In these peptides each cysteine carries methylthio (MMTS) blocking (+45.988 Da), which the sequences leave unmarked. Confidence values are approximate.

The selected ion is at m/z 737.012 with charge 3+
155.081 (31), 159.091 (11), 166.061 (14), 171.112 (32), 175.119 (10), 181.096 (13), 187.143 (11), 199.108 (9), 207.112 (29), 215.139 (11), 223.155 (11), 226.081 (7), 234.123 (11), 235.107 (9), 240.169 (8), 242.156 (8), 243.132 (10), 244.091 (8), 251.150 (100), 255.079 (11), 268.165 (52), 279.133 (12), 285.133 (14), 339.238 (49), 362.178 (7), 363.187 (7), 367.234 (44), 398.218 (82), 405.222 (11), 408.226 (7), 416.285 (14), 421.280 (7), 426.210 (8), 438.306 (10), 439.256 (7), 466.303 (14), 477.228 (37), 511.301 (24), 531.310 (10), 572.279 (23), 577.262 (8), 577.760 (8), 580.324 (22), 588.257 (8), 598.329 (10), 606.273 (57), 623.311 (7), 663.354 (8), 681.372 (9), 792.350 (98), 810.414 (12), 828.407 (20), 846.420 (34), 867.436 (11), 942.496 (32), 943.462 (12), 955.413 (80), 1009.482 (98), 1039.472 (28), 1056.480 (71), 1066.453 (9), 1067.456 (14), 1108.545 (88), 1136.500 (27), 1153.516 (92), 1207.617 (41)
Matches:
#1 LHFLSTENNPTYWENSEK - almost certain
Mods: none
Molecular formula: C99H141N25O33
Calculated monoisotopic mass: 2208.0124 Da
Share of listed intensity explained: 48%
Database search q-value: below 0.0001
Species: Saccharomyces cerevisiae
Order not shown by the fragments: L1-H2, T6-N9, P10-T11, S16-K18
Peak identities: 251.15 b2, 792.35 y6, 1153.52 y9, 398.22 b3, 955.41 y7, 606.27 y5, 477.23 y4, 171.11 internal PT-CO, 1039.47 b9-NH3, 1136.50 y9-NH3, 511.30 b4, 580.32 b5-H2O, 285.13 internal HF, 181.10 internal PT-H2O, 810.41 b7-H2O, 223.16 a2, 159.09 immonium W, 598.33 b5, 681.37 b6-H2O, 199.11 internal PT, 577.76 y9++ isotope, 244.09 internal EN, 577.26 y9++, 588.26 y5-H2O, 363.19 y3, 226.08 internal EN-H2O

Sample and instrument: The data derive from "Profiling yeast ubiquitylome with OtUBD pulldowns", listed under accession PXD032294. The sample derives from Saccharomyces cerevisiae. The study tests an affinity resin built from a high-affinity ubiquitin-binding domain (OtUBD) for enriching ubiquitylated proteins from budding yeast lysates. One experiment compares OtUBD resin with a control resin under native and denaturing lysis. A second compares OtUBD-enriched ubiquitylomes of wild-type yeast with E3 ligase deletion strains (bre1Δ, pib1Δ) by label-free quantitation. Experimental condition: material: whole cell lysate, affinity pulldown eluate; medium: YPD; time: mid-exponential phase. Digestion enzyme: trypsin. Data acquired on Q Exactive.